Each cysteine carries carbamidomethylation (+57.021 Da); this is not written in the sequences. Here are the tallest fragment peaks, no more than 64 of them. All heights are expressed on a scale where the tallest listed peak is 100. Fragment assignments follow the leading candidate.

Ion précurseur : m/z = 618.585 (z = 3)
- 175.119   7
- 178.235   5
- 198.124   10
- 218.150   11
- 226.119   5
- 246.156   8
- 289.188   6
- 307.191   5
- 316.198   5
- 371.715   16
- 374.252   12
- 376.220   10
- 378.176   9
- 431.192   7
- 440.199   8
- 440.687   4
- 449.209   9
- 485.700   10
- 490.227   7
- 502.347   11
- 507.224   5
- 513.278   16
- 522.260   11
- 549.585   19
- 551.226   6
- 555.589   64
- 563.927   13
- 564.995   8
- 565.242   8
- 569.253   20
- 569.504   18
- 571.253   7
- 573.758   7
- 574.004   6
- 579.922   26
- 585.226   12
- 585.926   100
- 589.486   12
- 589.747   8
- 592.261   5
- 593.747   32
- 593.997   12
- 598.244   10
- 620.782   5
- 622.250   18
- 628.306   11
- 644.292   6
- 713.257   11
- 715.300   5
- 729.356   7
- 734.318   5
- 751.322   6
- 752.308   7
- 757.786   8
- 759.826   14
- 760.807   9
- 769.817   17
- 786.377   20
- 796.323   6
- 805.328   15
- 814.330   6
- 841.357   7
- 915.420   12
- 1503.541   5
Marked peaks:
y2: 218.150
y3: 289.188
y4: 376.220
y9-H2O++: 449.209
b8-H3PO4++: 485.700
y5: 513.278
y10++: 522.260
precursor-H3PO4+++: 585.926
b11-H3PO4++: 622.250
y6: 628.306
y12++: 644.292
b6-H3PO4: 713.257
y7: 729.356
b14-H3PO4++: 769.817
y8: 786.377
b15-H3PO4++: 805.328
b7-H3PO4: 841.357
y9: 915.420
Ranked matches:
1. [Gln->pyro-Glu]-QCS[Phospho]KEDKEGTDHSAAK, secure
Formula: C70H113N22O33PS
Bonds covered: 10 of 15
Measured neutral mass: 1852.733 Da
Residues whose order the peaks leave open: Q1-K4, E5-D6, A15-K16

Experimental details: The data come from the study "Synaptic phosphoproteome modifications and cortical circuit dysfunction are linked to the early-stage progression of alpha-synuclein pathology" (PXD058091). The sample analysed here came from Mus musculus. Sample details: strain: C57; material: sensorimotor cortex homogenate; treatment: monomeric alpha-synuclein (control); time: 3 months post-injection; extract: phosphopeptide enrichment (PolyMAC). Protease for the digest: trypsin. The measurements used Orbitrap Fusion Lumos as the mass spectrometer and HCD for fragmentation.